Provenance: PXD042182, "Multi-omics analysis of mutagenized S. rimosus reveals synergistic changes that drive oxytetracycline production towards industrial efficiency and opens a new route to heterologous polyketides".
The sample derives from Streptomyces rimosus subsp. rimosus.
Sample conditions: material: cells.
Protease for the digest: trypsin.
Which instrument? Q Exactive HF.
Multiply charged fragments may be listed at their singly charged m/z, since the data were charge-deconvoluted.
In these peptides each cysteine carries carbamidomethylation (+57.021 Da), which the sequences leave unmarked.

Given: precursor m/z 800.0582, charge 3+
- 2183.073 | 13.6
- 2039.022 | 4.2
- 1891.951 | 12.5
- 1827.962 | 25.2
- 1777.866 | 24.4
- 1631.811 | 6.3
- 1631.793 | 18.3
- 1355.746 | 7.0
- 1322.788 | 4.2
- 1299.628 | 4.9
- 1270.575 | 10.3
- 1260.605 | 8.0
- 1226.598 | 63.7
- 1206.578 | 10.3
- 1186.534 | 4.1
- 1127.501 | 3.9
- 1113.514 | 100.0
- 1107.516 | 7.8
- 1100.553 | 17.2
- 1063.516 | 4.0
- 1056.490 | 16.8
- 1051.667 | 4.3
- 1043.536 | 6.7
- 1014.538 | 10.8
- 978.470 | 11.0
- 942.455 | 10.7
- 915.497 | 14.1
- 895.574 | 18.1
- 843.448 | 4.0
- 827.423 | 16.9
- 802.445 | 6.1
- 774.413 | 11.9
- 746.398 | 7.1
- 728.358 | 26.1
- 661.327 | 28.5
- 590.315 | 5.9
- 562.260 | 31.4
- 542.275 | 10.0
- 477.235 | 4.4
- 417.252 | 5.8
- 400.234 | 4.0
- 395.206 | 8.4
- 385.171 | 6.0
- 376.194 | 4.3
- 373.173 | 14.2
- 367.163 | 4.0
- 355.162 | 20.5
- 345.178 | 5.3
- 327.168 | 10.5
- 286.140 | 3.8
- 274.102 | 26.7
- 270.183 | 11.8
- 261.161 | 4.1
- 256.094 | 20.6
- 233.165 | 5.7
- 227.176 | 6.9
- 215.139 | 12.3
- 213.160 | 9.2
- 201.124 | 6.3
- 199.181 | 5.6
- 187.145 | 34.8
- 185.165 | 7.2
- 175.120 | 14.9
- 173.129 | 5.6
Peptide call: GVLFVEPGTEVYEGM(+15.99)IVGENSR, probability 0.90
Monoisotopic mass: 2397.1522 Da | Explained intensity: 19% | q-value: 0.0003 | Precursor neutral mass: 2397.153 Da
What each peak is:
- 175.120: y_1+
- 376.194: y_3+
- 562.260: y_5+
- 661.327: y_6+
- 774.413: y_7+
- 978.470: y_9+
- 1107.516: y_10+
- 1270.575: y_11+
- 270.183: b_3+
- 417.252: b_4+
- 1206.578: y_11-CH4SO+
- 1056.490: y_19-NH3++